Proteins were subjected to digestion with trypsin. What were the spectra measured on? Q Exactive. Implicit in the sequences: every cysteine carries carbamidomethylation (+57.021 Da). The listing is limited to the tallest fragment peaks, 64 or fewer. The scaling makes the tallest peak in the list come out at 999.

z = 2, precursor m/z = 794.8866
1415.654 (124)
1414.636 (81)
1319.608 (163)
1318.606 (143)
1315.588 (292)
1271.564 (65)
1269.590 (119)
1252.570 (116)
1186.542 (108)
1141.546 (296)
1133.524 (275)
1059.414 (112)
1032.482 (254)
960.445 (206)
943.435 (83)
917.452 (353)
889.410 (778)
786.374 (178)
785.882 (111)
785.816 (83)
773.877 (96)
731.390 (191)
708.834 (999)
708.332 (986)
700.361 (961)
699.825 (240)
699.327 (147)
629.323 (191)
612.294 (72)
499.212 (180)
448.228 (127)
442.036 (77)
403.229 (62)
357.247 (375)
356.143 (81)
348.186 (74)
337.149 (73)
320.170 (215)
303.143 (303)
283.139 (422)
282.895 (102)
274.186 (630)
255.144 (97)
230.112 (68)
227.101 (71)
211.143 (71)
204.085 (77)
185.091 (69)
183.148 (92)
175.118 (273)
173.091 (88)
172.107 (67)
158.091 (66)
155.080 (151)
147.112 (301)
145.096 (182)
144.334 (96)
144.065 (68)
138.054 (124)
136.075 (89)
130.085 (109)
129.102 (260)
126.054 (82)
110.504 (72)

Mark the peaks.
175.118: y1; 274.186: y2; 403.229: y3; 629.323: y5; 700.361: y6; 943.435: y8; 1141.546: y10; 1269.590: y11; 320.170: b2; 448.228: b3; 889.410: b7; 960.445: b8; 1186.542: b10; 1315.588: b11; 1414.636: b12; 158.091: y1-NH3; 612.294: y5-NH3; 1252.570: y11-NH3; 303.143: b2-NH3; 699.327: b12-NH3^2; 785.882: precursor-H2O^2; 786.374: precursor-NH3^2; 227.101: int(PE); 230.112: int(TQ); 356.143: int(PEE); 136.075: immonium Y; 699.825: b12-NH3^2 M+1

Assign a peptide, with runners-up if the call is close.
YRQPTQDAPEEVR
Conf.: confident, 99%

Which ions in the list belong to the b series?
b2, b3, b7, b8, b10, b11 and b12.